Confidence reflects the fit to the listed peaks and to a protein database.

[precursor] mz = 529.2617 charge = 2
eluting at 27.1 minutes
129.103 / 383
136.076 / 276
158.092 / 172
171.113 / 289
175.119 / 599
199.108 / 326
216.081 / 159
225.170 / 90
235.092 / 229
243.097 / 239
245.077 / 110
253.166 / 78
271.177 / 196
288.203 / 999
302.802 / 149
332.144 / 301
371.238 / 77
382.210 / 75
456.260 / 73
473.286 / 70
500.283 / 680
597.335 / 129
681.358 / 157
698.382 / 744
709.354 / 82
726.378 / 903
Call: RITEPEPTD
ID confidence: confident, 99%
Formula: C44H72N12O18
Calculated mass: 1056.5088 Da
Cleavages seen: 5 of 8
Neutral mass: 1056.509 Da
Stretches of unproven order: R1-T3, T8-D9
Annotated peaks: y2 at 235.092, y3 at 332.144, b3 at 371.238, b4 at 500.283, b5 at 597.335, b6 at 726.378, b2-NH3 at 253.166, b6-NH3 at 709.354, a6 at 698.382

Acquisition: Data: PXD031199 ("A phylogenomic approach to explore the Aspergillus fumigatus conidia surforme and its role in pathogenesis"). Conditions of this sample: material: conidial surface peptides (trypsin shaving); medium: potato dextrose agar. Proteins were digested with trypsin. The instrument in this experiment was Q Exactive HF.